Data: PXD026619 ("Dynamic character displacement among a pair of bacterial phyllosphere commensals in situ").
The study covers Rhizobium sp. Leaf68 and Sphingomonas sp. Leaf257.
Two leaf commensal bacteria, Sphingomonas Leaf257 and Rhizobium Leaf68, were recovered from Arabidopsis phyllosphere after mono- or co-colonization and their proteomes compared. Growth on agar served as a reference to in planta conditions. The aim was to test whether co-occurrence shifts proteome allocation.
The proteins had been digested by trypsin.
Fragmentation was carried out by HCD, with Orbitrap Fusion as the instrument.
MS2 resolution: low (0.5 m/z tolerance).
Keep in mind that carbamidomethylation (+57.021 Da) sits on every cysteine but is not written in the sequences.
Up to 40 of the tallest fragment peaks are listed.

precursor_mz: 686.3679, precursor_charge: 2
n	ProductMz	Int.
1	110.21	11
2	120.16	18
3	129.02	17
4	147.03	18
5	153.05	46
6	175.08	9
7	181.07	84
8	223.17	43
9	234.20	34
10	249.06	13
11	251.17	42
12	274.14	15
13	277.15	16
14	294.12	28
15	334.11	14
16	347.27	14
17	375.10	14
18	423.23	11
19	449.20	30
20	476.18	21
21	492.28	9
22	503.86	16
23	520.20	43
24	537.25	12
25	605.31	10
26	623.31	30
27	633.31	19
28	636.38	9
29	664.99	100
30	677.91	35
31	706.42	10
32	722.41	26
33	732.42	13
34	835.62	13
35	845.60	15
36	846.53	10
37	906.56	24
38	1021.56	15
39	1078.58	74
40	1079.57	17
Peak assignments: 110.21 = immonium H; 120.16 = immonium F; 129.02 = y1-18; 147.03 = y1; 153.05 = a1; 181.07 = b1; 234.20 = y2; 277.15 = b2-17; 294.12 = b2; 334.11 = b3-17; 347.27 = y3; 449.20 = b4-17 or b8^2+; 476.18 = y4; 537.25 = b5; 605.31 = y5-18; 623.31 = y5; 722.41 = y6; 835.62 = y7; 906.56 = y8; 1021.56 = y9; 1078.58 = y10; 1079.57 = y10 M+1
Peptide: (+43.01)-HIGDALVFELSK (80%)
Precursor neutral mass: 1370.721 Da